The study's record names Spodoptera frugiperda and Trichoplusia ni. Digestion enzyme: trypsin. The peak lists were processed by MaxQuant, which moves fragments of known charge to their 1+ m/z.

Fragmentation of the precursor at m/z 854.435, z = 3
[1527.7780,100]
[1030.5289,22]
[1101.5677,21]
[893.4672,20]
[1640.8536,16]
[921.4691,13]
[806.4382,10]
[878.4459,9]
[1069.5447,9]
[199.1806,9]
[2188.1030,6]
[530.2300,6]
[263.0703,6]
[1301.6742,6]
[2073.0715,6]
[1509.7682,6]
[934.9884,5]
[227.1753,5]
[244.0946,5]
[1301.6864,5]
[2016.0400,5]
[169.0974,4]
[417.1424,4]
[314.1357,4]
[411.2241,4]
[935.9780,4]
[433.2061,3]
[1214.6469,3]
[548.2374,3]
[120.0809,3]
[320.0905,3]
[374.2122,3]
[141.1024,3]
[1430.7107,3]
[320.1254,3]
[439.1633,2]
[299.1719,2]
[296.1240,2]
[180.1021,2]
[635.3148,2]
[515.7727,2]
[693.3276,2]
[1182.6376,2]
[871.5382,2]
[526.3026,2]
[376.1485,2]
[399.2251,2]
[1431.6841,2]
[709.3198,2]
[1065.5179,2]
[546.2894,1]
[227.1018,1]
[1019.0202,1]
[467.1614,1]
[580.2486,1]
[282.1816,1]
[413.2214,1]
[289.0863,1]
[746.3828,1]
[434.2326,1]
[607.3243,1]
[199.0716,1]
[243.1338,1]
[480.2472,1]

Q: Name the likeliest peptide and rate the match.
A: LLM(ox)DGFLDIPESIAHSGTITTASR 99%

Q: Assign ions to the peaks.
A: y4 at 434.2326; y8 at 806.4382; y9 at 893.4672; y10 at 1030.5289; y10²⁺ at 515.7727; y11 at 1101.5677; y12 at 1214.6469; y13 at 1301.6864; y14 at 1430.7107; y15 at 1527.7780; y16 at 1640.8536; y18²⁺ at 934.9884; y19 at 2016.0400; y20 at 2073.0715; y21 at 2188.1030; b2 at 227.1753; b3 at 374.2122; b6 at 693.3276; b16²⁺ at 878.4459; y15-H2O at 1509.7682; a2 at 199.1806; int PE at 227.1018; int M(ox)D at 263.0703; int PES-H2O at 296.1240; int PES at 314.1357; int M(ox)DG at 320.0905; int DGF at 320.1254; int DGFL at 433.2061; int M(ox)DGF at 467.1614; int PESIAH at 635.3148; Imm-F at 120.0809

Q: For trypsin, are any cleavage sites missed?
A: No, none.

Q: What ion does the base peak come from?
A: m/z 1527.7780 is labelled y15, which refers to the last 15 residues (PESIAHSGTITTASR), charge 1+.

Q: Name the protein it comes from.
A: Hydroxysteroid dehydrogenase-like protein 2 (LOC113494723, A0A7E5VKX6, Trichoplusia ni), residues 272 to 295.